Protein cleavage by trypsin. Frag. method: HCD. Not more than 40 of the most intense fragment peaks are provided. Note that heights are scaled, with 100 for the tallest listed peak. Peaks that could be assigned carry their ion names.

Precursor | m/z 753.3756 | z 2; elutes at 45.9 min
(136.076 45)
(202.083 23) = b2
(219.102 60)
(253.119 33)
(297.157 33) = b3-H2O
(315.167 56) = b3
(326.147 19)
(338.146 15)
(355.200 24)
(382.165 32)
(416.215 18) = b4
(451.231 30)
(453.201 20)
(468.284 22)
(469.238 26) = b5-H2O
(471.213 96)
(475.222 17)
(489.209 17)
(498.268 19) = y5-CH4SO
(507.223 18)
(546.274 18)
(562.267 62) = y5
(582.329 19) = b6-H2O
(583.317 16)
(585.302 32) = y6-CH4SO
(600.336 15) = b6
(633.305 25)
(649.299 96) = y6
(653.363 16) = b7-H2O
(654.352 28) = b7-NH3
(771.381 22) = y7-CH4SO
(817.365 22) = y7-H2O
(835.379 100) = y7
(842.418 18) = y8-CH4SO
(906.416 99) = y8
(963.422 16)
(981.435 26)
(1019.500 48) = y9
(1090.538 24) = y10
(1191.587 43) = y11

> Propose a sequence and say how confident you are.
1) NSITALAWSPNGM[Oxidation]K - confident

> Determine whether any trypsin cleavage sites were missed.
No site was missed.

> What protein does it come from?
Tectonin beta-propeller repeat-containing protein 2 (TECPR2, O15040), residues 128 to 141.